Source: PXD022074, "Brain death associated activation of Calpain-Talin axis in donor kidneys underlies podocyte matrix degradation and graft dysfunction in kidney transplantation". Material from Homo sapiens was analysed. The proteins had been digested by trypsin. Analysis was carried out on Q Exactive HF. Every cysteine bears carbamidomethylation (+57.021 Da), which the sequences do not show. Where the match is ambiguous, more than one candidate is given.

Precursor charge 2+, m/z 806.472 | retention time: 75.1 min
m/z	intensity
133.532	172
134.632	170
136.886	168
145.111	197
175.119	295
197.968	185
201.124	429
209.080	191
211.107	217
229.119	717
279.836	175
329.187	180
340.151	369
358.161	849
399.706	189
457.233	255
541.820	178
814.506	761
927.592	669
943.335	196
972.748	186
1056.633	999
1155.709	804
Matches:
  EVEVVEIIQATIIR, 0.99
PTMs: none | Elemental formula: C72H126N18O23 | Calculated mass: 1610.9243 Da | Matched intensity: 74% | Bond coverage: 7 of 13 | Protein: Major vault protein (MVP, Q14764) | Observed mass: 1610.929 Da
Marked peaks: y1 at 175.119 | a2 at 201.124 | b2-H2O at 211.107 | b2 at 229.119 | b3-H2O at 340.151 | b3 at 358.161 | b4 at 457.233 | y7 at 814.506 | y8 at 927.592 | y9 at 1056.633 | y10 at 1155.709